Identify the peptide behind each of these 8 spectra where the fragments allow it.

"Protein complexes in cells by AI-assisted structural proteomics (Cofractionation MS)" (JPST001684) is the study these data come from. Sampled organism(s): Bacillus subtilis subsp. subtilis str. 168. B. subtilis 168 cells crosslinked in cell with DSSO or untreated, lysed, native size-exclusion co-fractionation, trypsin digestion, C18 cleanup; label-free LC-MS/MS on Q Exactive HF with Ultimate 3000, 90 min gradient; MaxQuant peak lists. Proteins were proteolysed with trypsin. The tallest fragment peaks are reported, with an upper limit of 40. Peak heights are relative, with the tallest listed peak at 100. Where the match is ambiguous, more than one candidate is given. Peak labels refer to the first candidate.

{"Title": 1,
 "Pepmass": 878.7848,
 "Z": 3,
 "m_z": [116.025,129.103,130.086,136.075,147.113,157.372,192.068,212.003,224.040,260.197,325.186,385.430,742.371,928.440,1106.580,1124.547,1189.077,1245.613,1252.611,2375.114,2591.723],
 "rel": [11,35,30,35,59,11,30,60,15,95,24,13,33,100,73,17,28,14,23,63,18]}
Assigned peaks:
928.440  b8
260.197  y2
1106.580  y9
2375.114  b20
147.113  y1
129.103  y1-H2O
136.075  Y immonium
742.371  b6
130.086  y1-NH3
325.186  internal PVQ
1252.611  b11
1124.547  b10
Sequence: LRLDEN[Deamidated]GEPVQYISEYRPVDIK
Conf.: 85%
Also possible: none of these, 15%

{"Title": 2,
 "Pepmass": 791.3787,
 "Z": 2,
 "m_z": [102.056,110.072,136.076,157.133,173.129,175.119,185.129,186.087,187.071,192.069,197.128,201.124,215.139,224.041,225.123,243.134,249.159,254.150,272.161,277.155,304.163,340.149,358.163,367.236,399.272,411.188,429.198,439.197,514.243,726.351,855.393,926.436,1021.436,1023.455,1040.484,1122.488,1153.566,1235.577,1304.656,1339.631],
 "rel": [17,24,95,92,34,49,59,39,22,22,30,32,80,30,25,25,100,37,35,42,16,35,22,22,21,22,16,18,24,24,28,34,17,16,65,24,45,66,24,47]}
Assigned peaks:
215.139  a2
1040.484  y8
175.119  y1
1339.631  y11
1153.566  y9
340.149  b3-H2O
926.436  y7
855.393  y6
225.123  b2-H2O
243.134  b2
726.351  y5
411.188  b4-H2O
358.163  b3
102.056  a1
429.198  b4
1023.455  y8-NH3
Sequence: EIDALNAEFE[Methyl]NFR
Conf.: 80%
Also possible: none of these, 20%

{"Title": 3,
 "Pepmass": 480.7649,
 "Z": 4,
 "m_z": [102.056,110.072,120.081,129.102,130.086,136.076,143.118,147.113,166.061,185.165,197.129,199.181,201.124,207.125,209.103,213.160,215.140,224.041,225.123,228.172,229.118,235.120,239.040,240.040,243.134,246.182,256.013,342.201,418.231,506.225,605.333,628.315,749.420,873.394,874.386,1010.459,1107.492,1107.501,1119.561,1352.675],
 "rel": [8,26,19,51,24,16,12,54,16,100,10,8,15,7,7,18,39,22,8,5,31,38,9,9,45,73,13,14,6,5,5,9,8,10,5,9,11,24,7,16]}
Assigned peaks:
185.165  a2
246.182  y2
147.113  y1
129.102  y1-H2O
243.134  internal EL
215.140  internal EL-CO
235.120  internal PH
229.118  internal VE
110.072  H immonium
130.086  y1-NH3
213.160  b2
1352.675  y12
201.124  internal VE-CO
342.201  b3
628.315  y11^2+
102.056  E immonium
225.123  internal EL-H2O
209.103  internal HA
207.125  internal PH-CO
418.231  y4
228.172  y2-H2O
Sequence: LVELLPHAMNLRN[Deamidated]GDVK
Conf.: 85%
Also possible: none of these, 15%

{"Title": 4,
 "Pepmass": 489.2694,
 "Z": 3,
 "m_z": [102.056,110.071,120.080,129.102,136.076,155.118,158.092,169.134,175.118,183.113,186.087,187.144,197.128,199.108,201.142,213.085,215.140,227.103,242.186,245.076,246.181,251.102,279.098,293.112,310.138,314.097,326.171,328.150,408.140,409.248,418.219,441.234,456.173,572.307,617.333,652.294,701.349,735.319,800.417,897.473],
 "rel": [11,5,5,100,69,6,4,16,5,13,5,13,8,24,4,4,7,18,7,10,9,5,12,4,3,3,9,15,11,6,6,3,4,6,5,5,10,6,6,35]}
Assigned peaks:
129.102  y1-H2O
136.076  Y immonium
897.473  y7
199.108  a2
227.103  b2
169.134  internal PV-CO
328.150  b3
187.144  internal TL-CO
102.056  E immonium
701.349  y5
326.171  internal PVE
246.181  y2
197.128  internal PV
242.186  internal LK
215.140  internal TL
800.417  y6
572.307  y4
409.248  y3
652.294  internal PVEYY
456.173  internal EYY
293.112  internal EY
310.138  b3-H2O
441.234  b4
Sequence: PETLKPVEYYVK
Conf.: 99%

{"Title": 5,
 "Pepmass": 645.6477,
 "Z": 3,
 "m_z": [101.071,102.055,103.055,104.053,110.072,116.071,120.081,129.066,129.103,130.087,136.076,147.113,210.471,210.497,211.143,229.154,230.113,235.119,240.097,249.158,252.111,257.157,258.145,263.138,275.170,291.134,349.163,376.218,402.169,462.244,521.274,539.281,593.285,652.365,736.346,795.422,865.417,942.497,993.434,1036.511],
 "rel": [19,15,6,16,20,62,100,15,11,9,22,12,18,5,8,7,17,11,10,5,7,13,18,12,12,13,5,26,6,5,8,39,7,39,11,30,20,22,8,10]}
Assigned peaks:
120.081  F immonium
539.281  y4
652.365  y5
795.422  y6
376.218  y3
942.497  y7
136.076  Y immonium
110.072  H immonium
101.071  Q immonium
258.145  y2-NH3
230.113  internal TQ
104.053  M immonium
102.055  E immonium
291.134  internal FE[Methyl]
147.113  y1
275.170  y2
263.138  internal FE[Methyl]-CO
129.103  y1-H2O
235.119  internal PH
736.346  b6
130.087  y1-NH3
521.274  y4-H2O
252.111  internal HN
593.285  b5
462.244  internal PHNL
349.163  internal PHN
Sequence: MPHNLE[Methyl]EQFE[Methyl]IYTQK
Conf.: 85%
Also possible: MPHNLEE[Methyl]QFE[Methyl]IYTQK, 5%

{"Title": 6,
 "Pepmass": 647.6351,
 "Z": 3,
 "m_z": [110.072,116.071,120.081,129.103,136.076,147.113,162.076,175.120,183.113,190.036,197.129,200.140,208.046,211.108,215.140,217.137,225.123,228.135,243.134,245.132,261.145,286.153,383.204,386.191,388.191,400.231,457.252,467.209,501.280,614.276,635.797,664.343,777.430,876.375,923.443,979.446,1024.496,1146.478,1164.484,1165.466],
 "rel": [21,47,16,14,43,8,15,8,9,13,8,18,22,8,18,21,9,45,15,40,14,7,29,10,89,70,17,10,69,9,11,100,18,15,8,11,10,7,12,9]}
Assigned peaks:
664.343  y5
400.231  y3
501.280  y4
228.135  internal NL
136.076  Y immonium
383.204  y3-NH3
110.072  H immonium
777.430  y6
200.140  internal NL-CO
120.081  F immonium
876.375  b7
1164.484  b10
467.209  b4
614.276  b5
1146.478  b10-H2O
286.153  y2-NH3
Sequence: TPMHFFDSSNLYTPNR[Methyl]
Conf.: 30%
Also possible: none of these, 70%

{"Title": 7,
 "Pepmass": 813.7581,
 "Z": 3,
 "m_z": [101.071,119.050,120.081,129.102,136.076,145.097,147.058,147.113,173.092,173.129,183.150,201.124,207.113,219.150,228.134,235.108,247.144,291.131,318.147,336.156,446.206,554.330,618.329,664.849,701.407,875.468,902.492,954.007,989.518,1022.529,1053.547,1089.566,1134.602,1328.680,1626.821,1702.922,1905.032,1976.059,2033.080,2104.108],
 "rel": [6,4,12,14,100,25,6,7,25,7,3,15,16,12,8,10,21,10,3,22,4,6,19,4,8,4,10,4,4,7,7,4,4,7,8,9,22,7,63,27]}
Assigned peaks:
136.076  Y immonium
2033.080  y18
2104.108  y19
173.092  b2
145.097  a2
1905.032  y16
336.156  b3
207.113  internal AY-CO
902.492  y15^2+
235.108  internal AY
1702.922  y14
228.134  internal QV
701.407  y5
1976.059  y17
101.071  Q immonium
446.206  b5-H2O
318.147  b3-H2O
Sequence: TAYAGATTGQQLLYALDE[Methyl]QVRR
Conf.: 20%
Also possible: TAYAGATTGQQLLYALDEQVR[Methyl]R, 15%; none of these, 65%

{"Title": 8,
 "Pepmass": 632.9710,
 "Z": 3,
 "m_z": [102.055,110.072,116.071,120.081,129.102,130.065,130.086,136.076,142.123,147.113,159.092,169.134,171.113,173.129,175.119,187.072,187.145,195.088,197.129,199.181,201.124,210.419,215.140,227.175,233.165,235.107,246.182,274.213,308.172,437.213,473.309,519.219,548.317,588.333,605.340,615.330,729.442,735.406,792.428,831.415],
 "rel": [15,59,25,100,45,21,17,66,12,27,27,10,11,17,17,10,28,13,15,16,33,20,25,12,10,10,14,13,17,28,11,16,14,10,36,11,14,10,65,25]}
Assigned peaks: none
Sequence: none found